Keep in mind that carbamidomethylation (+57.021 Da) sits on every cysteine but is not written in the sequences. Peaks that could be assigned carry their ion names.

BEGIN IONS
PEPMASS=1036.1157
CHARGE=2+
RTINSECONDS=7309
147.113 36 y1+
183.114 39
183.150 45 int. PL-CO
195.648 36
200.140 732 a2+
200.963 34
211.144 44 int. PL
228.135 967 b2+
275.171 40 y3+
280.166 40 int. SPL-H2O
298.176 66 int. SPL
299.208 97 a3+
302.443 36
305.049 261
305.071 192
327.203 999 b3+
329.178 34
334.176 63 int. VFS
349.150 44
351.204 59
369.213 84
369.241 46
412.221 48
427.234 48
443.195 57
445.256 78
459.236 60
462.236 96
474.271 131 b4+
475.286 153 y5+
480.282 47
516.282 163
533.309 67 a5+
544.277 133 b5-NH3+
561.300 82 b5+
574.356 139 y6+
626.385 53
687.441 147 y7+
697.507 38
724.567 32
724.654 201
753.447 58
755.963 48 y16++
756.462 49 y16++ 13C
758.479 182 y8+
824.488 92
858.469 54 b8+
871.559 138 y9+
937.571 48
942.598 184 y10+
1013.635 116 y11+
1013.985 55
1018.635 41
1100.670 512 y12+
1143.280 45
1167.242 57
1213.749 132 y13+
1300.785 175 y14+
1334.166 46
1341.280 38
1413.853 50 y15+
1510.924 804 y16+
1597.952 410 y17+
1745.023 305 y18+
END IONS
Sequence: NIVFSPLSISAALALVSLGAK (confidence 0.70); or NIVFSPLSISAALAIVSLGAK (confidence 0.30)
Mass alone cannot separate the I and L versions.

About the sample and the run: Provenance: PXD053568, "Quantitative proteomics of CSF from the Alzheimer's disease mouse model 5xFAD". The sample was sourced from Mus musculus. Sample conditions: material: cerebrospinal fluid. enzyme=trypsin. Mass spectrometer: Q Exactive HF. Fragmentation method: HCD.